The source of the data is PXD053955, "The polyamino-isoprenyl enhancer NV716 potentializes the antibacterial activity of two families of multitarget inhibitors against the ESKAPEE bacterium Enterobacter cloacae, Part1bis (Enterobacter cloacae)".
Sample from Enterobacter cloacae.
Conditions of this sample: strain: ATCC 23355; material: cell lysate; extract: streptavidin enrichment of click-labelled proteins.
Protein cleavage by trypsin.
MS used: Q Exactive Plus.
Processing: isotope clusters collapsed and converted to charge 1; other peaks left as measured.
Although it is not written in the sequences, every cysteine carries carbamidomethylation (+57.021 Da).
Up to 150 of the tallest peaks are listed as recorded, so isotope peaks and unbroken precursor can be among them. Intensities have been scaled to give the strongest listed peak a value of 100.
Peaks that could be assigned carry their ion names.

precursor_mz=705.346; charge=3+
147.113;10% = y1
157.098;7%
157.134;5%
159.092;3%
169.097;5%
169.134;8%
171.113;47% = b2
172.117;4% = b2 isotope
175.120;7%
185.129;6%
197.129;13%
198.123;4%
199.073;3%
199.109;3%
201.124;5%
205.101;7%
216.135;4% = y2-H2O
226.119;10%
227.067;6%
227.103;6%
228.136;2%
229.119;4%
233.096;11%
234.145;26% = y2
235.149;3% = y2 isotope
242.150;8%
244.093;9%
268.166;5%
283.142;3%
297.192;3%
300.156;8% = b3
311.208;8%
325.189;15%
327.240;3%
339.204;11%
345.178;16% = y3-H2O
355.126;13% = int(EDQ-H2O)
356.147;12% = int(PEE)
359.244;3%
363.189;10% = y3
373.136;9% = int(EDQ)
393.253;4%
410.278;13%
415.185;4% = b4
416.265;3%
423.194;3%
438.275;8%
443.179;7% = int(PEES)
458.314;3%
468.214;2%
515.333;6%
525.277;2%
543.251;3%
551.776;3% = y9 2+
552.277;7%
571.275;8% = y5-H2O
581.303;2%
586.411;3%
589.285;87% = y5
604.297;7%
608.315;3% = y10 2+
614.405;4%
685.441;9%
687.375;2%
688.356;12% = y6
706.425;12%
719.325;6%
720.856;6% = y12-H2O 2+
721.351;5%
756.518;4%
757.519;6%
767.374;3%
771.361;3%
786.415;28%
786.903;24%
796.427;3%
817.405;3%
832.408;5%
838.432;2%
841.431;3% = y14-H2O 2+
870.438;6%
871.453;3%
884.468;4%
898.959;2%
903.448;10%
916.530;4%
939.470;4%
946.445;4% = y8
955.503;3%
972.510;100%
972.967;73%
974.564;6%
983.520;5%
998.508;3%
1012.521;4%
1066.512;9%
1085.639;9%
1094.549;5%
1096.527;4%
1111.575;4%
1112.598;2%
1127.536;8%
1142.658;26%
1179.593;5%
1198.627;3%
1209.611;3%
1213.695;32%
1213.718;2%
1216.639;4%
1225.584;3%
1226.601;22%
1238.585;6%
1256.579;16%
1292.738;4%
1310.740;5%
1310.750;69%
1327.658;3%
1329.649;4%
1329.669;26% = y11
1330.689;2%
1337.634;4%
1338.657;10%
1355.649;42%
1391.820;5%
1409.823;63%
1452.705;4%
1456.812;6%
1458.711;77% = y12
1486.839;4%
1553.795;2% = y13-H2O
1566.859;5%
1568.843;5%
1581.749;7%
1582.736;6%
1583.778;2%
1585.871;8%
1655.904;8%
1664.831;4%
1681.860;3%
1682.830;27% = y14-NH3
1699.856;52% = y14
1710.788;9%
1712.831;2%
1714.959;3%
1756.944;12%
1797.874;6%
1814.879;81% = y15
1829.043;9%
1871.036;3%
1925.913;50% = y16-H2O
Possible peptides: {"AVEDQIENLREEVPEESK": "very high"}
Molecular formula: C88H144N24O36
Calculated monoisotopic mass: 2113.0175 Da
Intensity explained: 36%
Backbone bonds with an ion: 13 of 17
Organism: Enterobacter cloacae